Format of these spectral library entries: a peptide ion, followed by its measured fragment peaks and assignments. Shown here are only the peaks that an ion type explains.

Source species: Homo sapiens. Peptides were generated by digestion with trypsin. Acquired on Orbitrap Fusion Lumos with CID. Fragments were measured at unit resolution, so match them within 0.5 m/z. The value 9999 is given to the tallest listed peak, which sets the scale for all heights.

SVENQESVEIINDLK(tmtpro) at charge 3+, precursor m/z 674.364
[
1. 397.15 [704] y4++
2. 451.30 [9999] y1+
3. 452.27 [851] y1+ 13C
4. 453.83 [1535] y5++
5. 510.42 [1501] y6++
6. 558.22 [1747] b5+
7. 564.38 [2837] y2+
8. 574.94 [3711] y7++
9. 614.90 [3276] b11++
10. 624.42 [995] y8++
11. 659.03 [777] y9-H2O++
12. 661.46 [568] y3-H2O+
13. 679.34 [1266] y3+
14. 687.28 [1212] b6+
15. 720.53 [663] b13-H2O++
16. 729.50 [2063] b13++
17. 732.36 [967] y10++
18. 786.04 [4375] b14++
19. 793.47 [2074] y4+
20. 856.28 [643] b8-NH3+
21. 873.32 [2193] b8+
22. 1002.36 [1014] b9+
23. 1115.48 [2158] b10+
24. 1116.48 [786] b10+ 13C
25. 1228.57 [977] b11+
26. 1457.60 [641] b13+
]
Confidence in the match: very strong

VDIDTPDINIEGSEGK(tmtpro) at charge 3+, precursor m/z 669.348
[
1. 443.27 [853] b4+
2. 451.34 [2193] y1+
3. 455.72 [1260] y6++
4. 508.31 [8456] y2+
5. 509.11 [1001] y2+ 13C
6. 512.35 [851] y7++
7. 526.23 [1131] b5-H2O+
8. 544.26 [4311] b5+
9. 545.27 [700] b5+ 13C
10. 569.40 [8837] y8++
11. 625.86 [929] y9++
12. 637.43 [1141] y3+
13. 641.48 [651] b6+
14. 731.95 [9999] y11++
15. 740.95 [2217] b14-H2O++
16. 749.91 [1152] b14++
17. 782.45 [984] y12++
18. 851.37 [705] b8-H2O+
19. 869.37 [4943] b8+
20. 870.33 [1003] b8+ 13C
21. 983.40 [631] b9+
22. 1096.51 [859] b10+
]
Confidence in the match: very strong